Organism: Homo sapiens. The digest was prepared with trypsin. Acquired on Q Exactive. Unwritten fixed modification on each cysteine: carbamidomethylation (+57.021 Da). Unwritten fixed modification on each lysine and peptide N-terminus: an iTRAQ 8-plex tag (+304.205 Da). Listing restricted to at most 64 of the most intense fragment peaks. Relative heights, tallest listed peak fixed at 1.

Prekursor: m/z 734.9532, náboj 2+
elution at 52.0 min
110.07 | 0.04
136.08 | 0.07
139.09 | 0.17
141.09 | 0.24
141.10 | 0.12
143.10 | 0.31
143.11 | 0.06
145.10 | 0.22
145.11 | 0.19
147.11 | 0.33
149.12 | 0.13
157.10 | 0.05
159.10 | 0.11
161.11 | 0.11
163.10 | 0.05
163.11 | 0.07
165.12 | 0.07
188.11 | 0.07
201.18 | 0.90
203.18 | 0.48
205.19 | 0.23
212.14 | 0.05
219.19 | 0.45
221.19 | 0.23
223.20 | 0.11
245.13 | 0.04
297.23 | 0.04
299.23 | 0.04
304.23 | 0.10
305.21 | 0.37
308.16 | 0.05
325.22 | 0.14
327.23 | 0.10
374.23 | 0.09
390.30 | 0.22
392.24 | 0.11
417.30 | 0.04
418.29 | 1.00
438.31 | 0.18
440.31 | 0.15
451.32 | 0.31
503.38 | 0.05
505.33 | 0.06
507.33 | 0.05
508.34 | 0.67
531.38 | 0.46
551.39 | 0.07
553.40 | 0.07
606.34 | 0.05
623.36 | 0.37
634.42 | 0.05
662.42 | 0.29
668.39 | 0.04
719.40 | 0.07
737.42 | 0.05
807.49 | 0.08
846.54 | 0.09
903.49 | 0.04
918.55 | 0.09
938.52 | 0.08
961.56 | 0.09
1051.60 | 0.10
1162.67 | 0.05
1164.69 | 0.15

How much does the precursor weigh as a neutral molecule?
Neutral mass: 1467.892 Da; formula: (m/z − 1.00728) × 2.

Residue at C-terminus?
Lysine, i.e. K.

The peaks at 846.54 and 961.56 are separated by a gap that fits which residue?
Difference 115.02, in line with asparagine (N) with deamidation (residue mass 115.03).

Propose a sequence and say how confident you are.
ILMAIN[Deamidated]GK (confidence 99%)

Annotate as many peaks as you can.
451.32 = y1 | 508.34 = y2 | 623.36 = y3 | 807.49 = y5 | 938.52 = y6 | 1051.60 = y7 | 418.29 = b1 | 531.38 = b2 | 662.42 = b3 | 846.54 = b5 | 961.56 = b6 | 606.34 = y3-NH3 | 390.30 = a1 | 503.38 = a2 | 634.42 = a3 | 305.21 = tag ion

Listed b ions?
b1, b2, b3, b5 and b6.

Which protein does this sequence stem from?
Membrane-associated progesterone receptor component 1 (PGRMC1, O00264), residues 89 to 96.

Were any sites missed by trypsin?
None were missed.